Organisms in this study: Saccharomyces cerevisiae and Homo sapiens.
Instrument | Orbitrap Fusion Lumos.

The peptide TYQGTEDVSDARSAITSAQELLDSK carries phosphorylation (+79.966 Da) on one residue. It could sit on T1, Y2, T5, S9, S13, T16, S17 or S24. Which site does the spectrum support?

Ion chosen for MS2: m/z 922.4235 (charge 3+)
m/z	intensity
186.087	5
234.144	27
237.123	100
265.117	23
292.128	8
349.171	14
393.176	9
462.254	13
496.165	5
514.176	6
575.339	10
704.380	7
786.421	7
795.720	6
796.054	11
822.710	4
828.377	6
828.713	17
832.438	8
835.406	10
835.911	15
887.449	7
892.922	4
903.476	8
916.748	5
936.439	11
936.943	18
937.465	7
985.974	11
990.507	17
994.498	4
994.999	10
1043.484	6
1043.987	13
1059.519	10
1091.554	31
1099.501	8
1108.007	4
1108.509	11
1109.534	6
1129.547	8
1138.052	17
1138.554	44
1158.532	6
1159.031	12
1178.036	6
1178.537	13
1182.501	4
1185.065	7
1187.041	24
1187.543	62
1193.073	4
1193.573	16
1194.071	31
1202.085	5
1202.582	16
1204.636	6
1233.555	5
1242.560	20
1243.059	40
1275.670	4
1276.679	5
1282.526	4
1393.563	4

The residue carrying it is S13: TYQGTEDVSDARS[+79.9663]AITSAQELLDSK. The evidence from y10 at 1091.554, y11 at 1204.636 and y12 at 1275.670 fits S13 and not T16. There is a fit between y15(2+) at 835.406 and y16(2+) at 892.922 and S13, and none between y15(2+) at 835.406 and y16(2+) at 892.922 and S9. y9 at 990.507, y10 at 1091.554 and y11 at 1204.636 can be matched with the modification on S13, but not with it on S17.

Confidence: 0.95
Fragment assignments:
- int QG, 186.087
- y2, 234.144
- a2, 237.123
- b2, 265.117
- int YQ, 292.128
- y3, 349.171
- b3, 393.176
- y4, 462.254
- y5, 575.339
- y6, 704.380
- y15-98(2+), 786.421
- y7, 832.438
- y15(2+), 835.406
- y15(2+)+i, 835.911
- y17-98(2+), 887.449
- y16(2+), 892.922
- y8, 903.476
- precursor-17(3+), 916.748
- y17(2+), 936.439
- y17(2+)+i, 936.943
- y18(2+), 985.974
- y9, 990.507
- y19-98(2+), 994.498
- y19(2+), 1043.484
- y19(2+)+i, 1043.987
- y10, 1091.554
- y20-17(2+), 1099.501
- y20(2+), 1108.007
- y20(2+)+i, 1108.509
- y21-98(2+), 1109.534
- y22-98(2+), 1138.052
- y22-98(2+)+i, 1138.554
- y21(2+), 1158.532
- y21(2+)+i, 1159.031
- y22-18(2+), 1178.036
- y22-17(2+), 1178.537
- y22(2+), 1187.041
- y22(2+)+i, 1187.543
- y23-98(2+), 1202.085
- y11, 1204.636
- y23-17(2+), 1242.560
- y23-17(2+)+i, 1243.059
- y12, 1275.670
- y12+i, 1276.679